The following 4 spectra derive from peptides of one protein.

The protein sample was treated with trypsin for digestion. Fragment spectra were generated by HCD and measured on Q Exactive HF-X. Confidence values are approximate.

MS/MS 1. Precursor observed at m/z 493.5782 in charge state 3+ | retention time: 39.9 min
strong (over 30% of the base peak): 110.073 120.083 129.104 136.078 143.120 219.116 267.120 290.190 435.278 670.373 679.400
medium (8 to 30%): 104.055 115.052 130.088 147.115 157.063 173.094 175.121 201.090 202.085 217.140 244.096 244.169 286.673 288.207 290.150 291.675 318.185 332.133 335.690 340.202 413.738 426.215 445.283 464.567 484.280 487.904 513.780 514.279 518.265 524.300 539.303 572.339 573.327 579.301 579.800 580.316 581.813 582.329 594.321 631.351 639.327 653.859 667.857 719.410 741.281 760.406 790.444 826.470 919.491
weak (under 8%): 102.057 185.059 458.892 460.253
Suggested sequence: SNDDKEAFHFIR
Certainty: 99%
What each peak is: 102.06 imm(E), 110.07 imm(H), 120.08 imm(F), 175.12 y1, 185.06 b2-17, 202.09 b2, 286.67 y4^2, 288.21 y2, 435.28 y3, 460.25 y7^2, 464.57 y11^3, 487.90 p-17^3, 524.30 y8^2, 572.34 y4, 581.81 y9^2, 639.33 y10^2, 719.41 y5, 790.44 y6, 919.49 y7

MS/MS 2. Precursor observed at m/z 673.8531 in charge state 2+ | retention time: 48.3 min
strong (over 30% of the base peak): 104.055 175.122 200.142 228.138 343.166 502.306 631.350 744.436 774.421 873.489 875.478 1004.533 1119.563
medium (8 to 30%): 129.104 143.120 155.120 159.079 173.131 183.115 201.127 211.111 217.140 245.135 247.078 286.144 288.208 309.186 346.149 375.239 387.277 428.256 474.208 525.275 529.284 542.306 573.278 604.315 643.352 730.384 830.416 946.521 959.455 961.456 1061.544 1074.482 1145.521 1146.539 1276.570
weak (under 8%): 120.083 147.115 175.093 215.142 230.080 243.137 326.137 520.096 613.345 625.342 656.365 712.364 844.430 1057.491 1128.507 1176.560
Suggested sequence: NLDMVVANDISR
Certainty: 99%
What each peak is: 104.06 imm(M), 173.13 IS-28 internal, 175.12 y1, 183.12 IS-18 internal, 200.14 a2, 201.13 IS internal, 211.11 b2-17, 228.14 b2, 230.08 ND internal, 247.08 DM internal, 326.14 b3-17, 343.17 b3, 346.15 DMV internal, 375.24 y3, 474.21 b4, 573.28 b5, 604.32 y5, 774.42 y7, 873.49 y8, 1004.53 y9, 1119.56 y10

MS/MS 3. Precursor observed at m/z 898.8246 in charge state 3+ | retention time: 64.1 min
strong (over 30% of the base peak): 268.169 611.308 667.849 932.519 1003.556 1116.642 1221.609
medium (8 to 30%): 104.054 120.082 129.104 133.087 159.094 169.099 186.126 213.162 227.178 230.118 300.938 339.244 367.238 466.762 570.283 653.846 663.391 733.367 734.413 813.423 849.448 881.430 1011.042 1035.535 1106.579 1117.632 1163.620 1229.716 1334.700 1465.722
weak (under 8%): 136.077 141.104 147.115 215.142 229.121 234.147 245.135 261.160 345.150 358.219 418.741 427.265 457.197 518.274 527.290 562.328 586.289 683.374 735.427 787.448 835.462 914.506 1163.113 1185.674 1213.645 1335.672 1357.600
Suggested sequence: IAHIEVADWADLMIIAPTTANTISK
Certainty: 99%
What each peak is: 104.05 imm(M), 129.10 y1-18, 141.10 AP-28 internal, 147.12 y1, 159.09 imm(W), 169.10 AP internal, 215.14 TI internal, 227.18 II internal, 229.12 EV internal, 234.15 y2, 245.14 LM internal, 358.22 LMI internal, 466.76 y9^2, 518.27 b9^2, 562.33 y5, 586.29 PTTANT internal, 611.31 b11^2, 663.39 b6, 667.85 b12^2, 733.37 b13^2, 734.41 y7, 835.46 y8, 849.45 b8, 914.51 y9-18, 932.52 y9, 1003.56 y10, 1035.54 b9, 1106.58 b10, 1116.64 y11, 1221.61 b11, 1229.72 y12, 1334.70 b12, 1465.72 b13

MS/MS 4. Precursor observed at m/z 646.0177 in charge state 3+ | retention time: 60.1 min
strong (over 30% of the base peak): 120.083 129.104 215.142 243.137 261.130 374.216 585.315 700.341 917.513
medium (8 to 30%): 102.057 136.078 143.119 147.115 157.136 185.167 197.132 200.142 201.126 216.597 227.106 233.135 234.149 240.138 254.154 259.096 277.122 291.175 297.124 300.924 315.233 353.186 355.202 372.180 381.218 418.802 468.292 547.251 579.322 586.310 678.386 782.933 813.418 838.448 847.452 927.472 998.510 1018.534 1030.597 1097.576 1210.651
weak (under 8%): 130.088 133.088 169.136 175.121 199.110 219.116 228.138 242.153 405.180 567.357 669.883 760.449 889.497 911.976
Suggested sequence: LEEPEKIVANIDGFFSK
Certainty: 99%
What each peak is: 102.06 imm(E), 120.08 imm(F), 129.10 y1-18, 130.09 y1-17, 147.12 y1, 199.11 EP-28 internal, 200.14 NI-28 internal, 215.14 a2, 227.11 EP internal, 228.14 NI internal, 234.15 y2, 243.14 b2, 259.10 EE internal, 355.20 PEK internal, 372.18 b3, 381.22 y3, 567.36 PEKIV internal, 585.32 y5, 669.88 y12^2, 700.34 y6, 782.93 y14^2, 813.42 y7, 838.45 y15-18^2, 847.45 y15^2, 911.98 y16^2, 927.47 y8, 998.51 y9, 1097.58 y10, 1210.65 y11

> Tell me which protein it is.
Coenzyme A biosynthesis bifunctional protein CoaBC (coaBC, A0A2X0R907, Brochothrix thermosphacta).

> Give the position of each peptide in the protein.
IAHIEVADWADLMIIAPTTANTISK (71-95), LEEPEKIVANIDGFFSK (164-180), SNDDKEAFHFIR (291-302), NLDMVVANDISR (342-353).

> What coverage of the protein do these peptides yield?
Together they cover 66 out of 401 residues (16%).